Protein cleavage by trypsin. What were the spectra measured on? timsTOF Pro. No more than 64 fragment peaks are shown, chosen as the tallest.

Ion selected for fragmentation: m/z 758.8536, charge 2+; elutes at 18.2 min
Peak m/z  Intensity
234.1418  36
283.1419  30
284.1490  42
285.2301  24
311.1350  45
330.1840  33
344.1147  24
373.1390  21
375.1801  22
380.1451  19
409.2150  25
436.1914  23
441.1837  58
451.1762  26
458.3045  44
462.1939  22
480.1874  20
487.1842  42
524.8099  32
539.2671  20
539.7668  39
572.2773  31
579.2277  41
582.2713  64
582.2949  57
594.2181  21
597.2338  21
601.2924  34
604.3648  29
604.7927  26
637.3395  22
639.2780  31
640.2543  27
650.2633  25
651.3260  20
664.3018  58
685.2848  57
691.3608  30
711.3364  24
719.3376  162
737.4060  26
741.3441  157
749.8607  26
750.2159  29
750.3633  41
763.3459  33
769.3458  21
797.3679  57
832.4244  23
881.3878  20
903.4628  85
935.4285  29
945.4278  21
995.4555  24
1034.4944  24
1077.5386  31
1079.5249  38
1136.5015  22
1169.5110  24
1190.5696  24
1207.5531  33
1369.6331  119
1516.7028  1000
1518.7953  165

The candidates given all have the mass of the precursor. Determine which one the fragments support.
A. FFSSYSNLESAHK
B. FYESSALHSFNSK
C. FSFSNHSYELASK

Answer: B (FYESSALHSFNSK).

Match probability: 0.99
Interpreted peaks: 234.14: y(2); 283.14: a(2); 311.14: b(2); 380.15: internal-YES; 409.22: internal-SALH; 539.27: y(10)^2; 582.29: y(5); 685.28: b(6); 719.34: y(6); 749.86: prec-18^2; 750.36: prec-18^2 isotope; 832.42: y(7); 903.46: y(8); 935.43: b(8); 1077.54: y(10); 1169.51: b(10); 1369.63: y(12); 1516.70: prec